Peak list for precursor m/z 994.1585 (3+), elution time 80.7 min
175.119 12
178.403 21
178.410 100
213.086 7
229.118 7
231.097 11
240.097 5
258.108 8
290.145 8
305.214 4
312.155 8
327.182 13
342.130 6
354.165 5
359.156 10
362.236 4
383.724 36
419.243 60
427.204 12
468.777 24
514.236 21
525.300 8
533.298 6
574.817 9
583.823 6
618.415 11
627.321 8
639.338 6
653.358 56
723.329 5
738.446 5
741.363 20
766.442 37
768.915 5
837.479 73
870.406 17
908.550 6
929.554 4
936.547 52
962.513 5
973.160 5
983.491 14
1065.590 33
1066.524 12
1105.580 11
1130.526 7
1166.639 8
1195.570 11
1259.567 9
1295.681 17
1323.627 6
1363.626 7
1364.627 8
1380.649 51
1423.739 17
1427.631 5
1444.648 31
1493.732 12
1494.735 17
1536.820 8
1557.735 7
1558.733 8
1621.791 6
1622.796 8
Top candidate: [TMTpro]-GYQIAVETEQIGQEM[Oxidation]LENLSHDR - 99%
Precursor error: -1.1 ppm
Cleavages seen: 21 of 22
Protein: Vesicle transport through interaction with t-SNAREs homolog 1A (VTI1A, Q96AJ9)
Location: 135-157
Taxon: Homo sapiens
Specificity: one end was not made by the enzyme
Order taken from the database: G12-Q13
Fragment annotation: 175.119 (y(1) +R), 290.145 (y(2) +D), 427.204 (y(3) +H), 514.236 (y(4) +S), 627.321 (y(5) +L), 741.363 (y(6) +N), 870.406 (y(7) +E), 983.491 (y(8) +L), 1130.526 (y(9) +M[Oxidation]), 1259.567 (y(10) +E), 1444.648 (y(12) +GQ), 1557.735 (y(13) +I), 362.236 (b(1) +[TMTpro]-G), 525.300 (b(2) +Y), 653.358 (b(3) +Q), 766.442 (b(4) +I), 837.479 (b(5) +A), 936.547 (b(6) +V), 1065.590 (b(7) +E), 1166.639 (b(8) +T), 1295.681 (b(9) +E), 1423.739 (b(10) +Q), 1536.820 (b(11) +I), 1066.524 (y(9)-CH4SO), 1195.570 (y(10)-CH4SO), 1323.627 (y(11)-CH4SO), 1380.649 (y(12)-CH4SO), 1427.631 (y(12)-NH3), 1493.732 (y(13)-CH4SO), 1621.791 (y(14)-CH4SO), 738.446 (a(4)), 908.550 (a(6)), 213.086 (int(ET-H2O)), 229.118 (int(VE)), 231.097 (int(ET)), 240.097 (int(EQ-H2O)), 258.108 (int(EQ)), 359.156 (int(TEQ)), 305.214 (cleaved tag), 1494.735 (y(13)-CH4SO isotope), 1558.733 (y(13) isotope), 1622.796 (y(14)-CH4SO isotope)

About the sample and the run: Taxon: Homo sapiens. The proteins were cleaved with trypsin. The instrument was Orbitrap Fusion Lumos, and the fragmentation method was HCD.